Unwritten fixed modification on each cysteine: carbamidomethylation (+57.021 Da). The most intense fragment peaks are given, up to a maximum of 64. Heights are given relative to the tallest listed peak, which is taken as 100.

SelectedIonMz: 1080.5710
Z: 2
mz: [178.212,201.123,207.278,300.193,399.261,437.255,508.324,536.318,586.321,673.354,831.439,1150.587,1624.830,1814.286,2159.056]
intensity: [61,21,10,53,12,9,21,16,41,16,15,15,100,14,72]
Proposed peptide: SIVVHPTLYTFASASPDNIK
Probability correct: 0.90
Molecular formula: C99H154N24O30
Monoisotopic mass: 2159.1263 Da
Matched intensity: 62%
Organism: Trichoplusia ni
Precursor neutral mass: 2159.127 Da
Peak assignments: y5 (586.321) | y6 (673.354) | y11 (1150.587) | y15 (1624.830) | b2 (201.123) | b3 (300.193) | b4 (399.261) | b5 (536.318) | a5 (508.324)

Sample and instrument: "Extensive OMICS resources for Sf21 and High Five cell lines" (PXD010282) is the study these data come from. The study covers Spodoptera frugiperda and Trichoplusia ni. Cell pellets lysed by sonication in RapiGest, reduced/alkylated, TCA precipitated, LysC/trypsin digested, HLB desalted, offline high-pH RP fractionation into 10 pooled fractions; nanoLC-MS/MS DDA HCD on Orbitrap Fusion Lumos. Proteins were cut into peptides with trypsin. Charge deconvolution was applied to those fragments whose charge was readable.